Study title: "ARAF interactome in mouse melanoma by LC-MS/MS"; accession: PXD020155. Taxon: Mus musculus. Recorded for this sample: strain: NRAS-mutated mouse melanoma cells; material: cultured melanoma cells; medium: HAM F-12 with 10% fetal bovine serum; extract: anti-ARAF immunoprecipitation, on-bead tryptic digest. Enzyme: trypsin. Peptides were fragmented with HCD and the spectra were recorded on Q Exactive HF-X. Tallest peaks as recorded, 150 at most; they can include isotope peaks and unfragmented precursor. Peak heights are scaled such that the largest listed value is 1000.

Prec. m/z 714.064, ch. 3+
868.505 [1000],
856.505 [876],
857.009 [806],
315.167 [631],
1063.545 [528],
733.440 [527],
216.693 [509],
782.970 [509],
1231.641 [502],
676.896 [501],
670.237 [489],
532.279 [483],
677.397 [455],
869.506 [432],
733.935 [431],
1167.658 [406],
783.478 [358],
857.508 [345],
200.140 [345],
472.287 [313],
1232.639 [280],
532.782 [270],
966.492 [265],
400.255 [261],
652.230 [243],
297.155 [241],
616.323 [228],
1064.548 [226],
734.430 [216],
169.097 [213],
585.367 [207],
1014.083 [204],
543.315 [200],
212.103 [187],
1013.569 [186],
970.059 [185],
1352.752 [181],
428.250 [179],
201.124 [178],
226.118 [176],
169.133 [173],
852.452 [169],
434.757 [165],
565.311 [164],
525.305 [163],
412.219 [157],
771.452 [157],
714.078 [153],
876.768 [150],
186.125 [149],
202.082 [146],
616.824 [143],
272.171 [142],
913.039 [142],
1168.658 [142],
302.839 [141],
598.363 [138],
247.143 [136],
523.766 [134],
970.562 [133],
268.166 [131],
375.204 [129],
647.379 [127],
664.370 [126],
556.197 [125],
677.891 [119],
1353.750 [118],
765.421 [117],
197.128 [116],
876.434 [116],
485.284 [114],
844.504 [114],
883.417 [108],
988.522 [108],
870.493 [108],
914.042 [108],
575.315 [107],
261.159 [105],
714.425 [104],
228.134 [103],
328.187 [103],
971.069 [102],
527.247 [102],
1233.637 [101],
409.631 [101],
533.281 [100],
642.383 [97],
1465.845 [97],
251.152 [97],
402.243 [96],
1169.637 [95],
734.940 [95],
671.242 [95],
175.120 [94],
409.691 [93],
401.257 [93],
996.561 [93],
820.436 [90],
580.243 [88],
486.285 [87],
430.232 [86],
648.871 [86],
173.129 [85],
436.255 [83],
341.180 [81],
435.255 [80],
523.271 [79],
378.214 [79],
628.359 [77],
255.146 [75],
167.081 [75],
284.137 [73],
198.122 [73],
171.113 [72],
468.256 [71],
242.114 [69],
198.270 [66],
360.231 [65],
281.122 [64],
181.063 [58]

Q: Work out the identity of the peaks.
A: y1 +R (175.120) | y3 +QV (402.243) | y4 +Y (565.311) | y5 +V (664.370) | y6 +T (765.421) | y7 +S (852.452) | y8 +N (966.492) | y9 +P (1063.545) | y9^2+ (532.279) | y11 +PA (1231.641) | y11^2+ (616.323) | b2 +AV (171.113) | b5 +STA (430.232) | b6 +L (543.315) | b7 +V (642.383) | y9-18^2+ (523.271) | y9-17^2+ (523.766) | b4-18 (341.180) | b5-18 (412.219) | b6-18 (525.305) | internal-VAP (268.166) | y9^2+ isotope (532.782) | y9^2+ 2nd isotope (533.281) | y11^2+ isotope (616.824) | y9 isotope (1064.548) | y11 isotope (1232.639) | y11 2nd isotope (1233.637)

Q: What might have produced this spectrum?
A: AVSTALVAPVPAPNSTVYQVR
Match probability: 99%
Likely interfering peptide: LSNIFVIGKGNKPWISLPR (3+, m/z 713.75): b2 (201.124) | y2 (272.171) | b3 (315.167) | b4 (428.250) | y4 (472.287) | b5 (575.315) | y5 (585.367) | y6 (771.452) | y7 (868.505) | y10 (1167.658)